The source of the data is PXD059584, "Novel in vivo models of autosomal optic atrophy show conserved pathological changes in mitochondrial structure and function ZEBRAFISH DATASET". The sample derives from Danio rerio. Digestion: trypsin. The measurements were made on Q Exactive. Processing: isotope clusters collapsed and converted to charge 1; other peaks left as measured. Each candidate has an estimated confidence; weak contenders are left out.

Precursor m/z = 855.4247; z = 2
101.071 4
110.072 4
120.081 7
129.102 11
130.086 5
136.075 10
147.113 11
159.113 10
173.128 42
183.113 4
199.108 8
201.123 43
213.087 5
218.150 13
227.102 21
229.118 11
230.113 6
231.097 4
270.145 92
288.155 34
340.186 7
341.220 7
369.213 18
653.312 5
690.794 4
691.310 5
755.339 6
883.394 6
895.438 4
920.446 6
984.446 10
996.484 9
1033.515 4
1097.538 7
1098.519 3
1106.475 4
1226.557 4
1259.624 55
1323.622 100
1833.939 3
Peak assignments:
147.113 y1 +K
218.150 y2 +A
755.339 y6
883.394 y7 +Q
984.446 y8 +T
1097.538 y9 +L
1323.622 y11 +PE
201.123 b2 +SL
288.155 b3 +S
129.102 y1-H2O
130.086 y1-NH3
920.446 y8-CH4SO
1259.624 y11-CH4SO
653.312 y11-H2O++
183.113 b2-H2O
270.145 b3-H2O
369.213 b4-H2O
173.128 a2
199.108 int PE-CO
227.102 int PE
230.113 int TQ
340.186 int PEL
101.071 Q immonium
120.081 F immonium
Candidate sequences:
* SLSVPELTQQM(+15.99)FDAK (99%)
Elemental formula: C74H120N18O26S
Cleavages seen: 9 of 14
Protein match: Tubulin beta chain (tubb4bl, Q08C80)
Location: 283-297
Organism: Danio rerio
Measured neutral mass: 1708.835 Da